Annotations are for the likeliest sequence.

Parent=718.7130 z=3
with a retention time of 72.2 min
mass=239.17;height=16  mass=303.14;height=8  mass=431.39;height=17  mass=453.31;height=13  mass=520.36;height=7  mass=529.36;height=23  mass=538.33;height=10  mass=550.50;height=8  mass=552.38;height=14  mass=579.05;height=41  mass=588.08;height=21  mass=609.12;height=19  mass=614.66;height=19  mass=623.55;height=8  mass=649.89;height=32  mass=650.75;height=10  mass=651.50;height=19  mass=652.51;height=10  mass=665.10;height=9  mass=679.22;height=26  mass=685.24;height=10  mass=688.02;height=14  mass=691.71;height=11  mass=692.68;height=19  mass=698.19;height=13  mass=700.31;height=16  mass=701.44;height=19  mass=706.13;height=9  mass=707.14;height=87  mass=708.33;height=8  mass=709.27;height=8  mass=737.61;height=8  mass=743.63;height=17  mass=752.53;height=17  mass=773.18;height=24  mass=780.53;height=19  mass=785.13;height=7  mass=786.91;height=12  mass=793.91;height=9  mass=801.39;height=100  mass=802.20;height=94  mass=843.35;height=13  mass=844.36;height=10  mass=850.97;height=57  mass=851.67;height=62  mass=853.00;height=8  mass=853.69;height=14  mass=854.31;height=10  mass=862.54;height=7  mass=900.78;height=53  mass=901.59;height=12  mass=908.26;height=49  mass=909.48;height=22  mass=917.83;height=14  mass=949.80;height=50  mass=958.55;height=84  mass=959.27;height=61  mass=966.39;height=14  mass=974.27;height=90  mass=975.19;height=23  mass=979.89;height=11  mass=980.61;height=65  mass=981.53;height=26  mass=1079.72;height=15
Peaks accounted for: 550.50 y4, 651.50 y5 +T, 780.53 y6 +E, 980.61 y8 +AE, 1079.72 y9 +V, 609.12 y10^2 +H, 737.61 y13^2 +AVS, 786.91 y14^2 +V, 908.26 y16^2 +EI, 958.55 y17^2 +T, 685.24 y18^3 +H, 239.17 b2 +TH, 851.67 b8, 538.33 b10^2 +SH, 588.08 b11^2 +V, 623.55 b12^2 +A, 688.02 b13^2 +E, 529.36 b10-H2O^2, 579.05 b11-H2O^2, 614.66 b12-H2O^2, 743.63 b14-H2O^2, 752.53 b7 or b14^2, 981.53 y8+i
Peptide matches:
  THTEIVAVSHVAEETLQQR(+6) [high]
Theoretical neutral mass: 2153.1172 Da; Bonds covered: 13 of 18; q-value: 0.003; Protein: Transcription factor IIIB 70 kDa subunit (BRF1, P29056); Species: Saccharomyces cerevisiae; Observed mass: 2153.117 Da

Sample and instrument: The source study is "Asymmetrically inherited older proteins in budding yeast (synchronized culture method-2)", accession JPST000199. Organism of origin: Saccharomyces cerevisiae. Recorded for this sample: run type: fraction series; material: mother cells; time: one synchronized cell cycle from virgin G1 cells; fraction: 9. Protein digestion was performed with trypsin. Data were collected on LTQ Orbitrap. Fragment tolerance: 0.5 m/z.